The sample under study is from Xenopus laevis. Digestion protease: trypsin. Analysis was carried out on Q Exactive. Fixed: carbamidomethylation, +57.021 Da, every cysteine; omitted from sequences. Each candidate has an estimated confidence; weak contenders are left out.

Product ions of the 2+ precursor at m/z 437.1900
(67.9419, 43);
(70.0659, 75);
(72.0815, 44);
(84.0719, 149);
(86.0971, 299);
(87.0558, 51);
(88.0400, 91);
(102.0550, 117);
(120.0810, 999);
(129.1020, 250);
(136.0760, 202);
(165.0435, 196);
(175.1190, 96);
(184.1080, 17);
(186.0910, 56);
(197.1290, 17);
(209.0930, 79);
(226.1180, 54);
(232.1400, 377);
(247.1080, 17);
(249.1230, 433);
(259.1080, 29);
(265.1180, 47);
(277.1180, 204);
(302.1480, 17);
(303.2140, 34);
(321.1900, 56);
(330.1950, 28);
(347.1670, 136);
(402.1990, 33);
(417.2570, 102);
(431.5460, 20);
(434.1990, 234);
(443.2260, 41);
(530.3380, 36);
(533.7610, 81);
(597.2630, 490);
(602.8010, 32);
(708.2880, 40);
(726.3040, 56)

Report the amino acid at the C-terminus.
Residue: arginine (R).

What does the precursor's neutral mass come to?
It is 872.365 Da, since (m/z − 1.00728) × 2 gives that value.

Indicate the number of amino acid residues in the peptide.
Peptide length = 7 residues.

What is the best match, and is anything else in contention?
#1 FEYSN(deam)GR (confident)

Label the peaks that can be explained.
102.0550 [immonium E], 120.0810 [immonium F], 136.0760 [immonium Y], 175.1190 [y1], 209.0930 [y4-NH3++], 232.1400 [y2], 249.1230 [a2], 259.1080 [b2-H2O], 277.1180 [b2], 347.1670 [y3], 434.1990 [y4], 597.2630 [y5], 708.2880 [y6-H2O], 726.3040 [y6]